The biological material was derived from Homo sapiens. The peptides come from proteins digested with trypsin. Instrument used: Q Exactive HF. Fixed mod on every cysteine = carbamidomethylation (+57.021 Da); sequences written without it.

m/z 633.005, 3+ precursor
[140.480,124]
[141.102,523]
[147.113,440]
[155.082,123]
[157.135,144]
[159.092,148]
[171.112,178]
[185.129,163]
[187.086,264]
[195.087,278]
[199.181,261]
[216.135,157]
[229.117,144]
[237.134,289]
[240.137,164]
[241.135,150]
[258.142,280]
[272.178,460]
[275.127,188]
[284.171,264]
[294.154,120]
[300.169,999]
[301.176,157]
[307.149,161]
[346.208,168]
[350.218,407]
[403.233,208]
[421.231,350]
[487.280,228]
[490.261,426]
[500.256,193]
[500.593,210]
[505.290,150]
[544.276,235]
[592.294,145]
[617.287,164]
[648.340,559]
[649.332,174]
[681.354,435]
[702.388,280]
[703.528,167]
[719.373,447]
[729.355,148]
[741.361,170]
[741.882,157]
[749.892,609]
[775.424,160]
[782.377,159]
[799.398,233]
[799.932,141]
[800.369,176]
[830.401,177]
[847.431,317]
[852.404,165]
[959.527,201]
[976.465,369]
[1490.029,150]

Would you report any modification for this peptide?
No modification to report.

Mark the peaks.
y1	147.113
immonium W	159.092
internal GL	171.112
internal HG	195.087
internal SK	216.135
internal VH	237.134
y2-NH3	258.142
a2	272.178
internal VHG	294.154
b2	300.169
y3	346.208
y4	403.233
y5	490.261
y15+++	500.256
y15+++ iso1	500.593
y6-NH3	544.276
y7	648.340
y14++	681.354
y8	719.373
y15-NH3++	741.361
y15++	749.892
b7-H2O	775.424
y9-NH3	830.401
y9	847.431
y10	976.465

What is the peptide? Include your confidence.
LWVHGLSKEQASASGAQK
How sure: 99%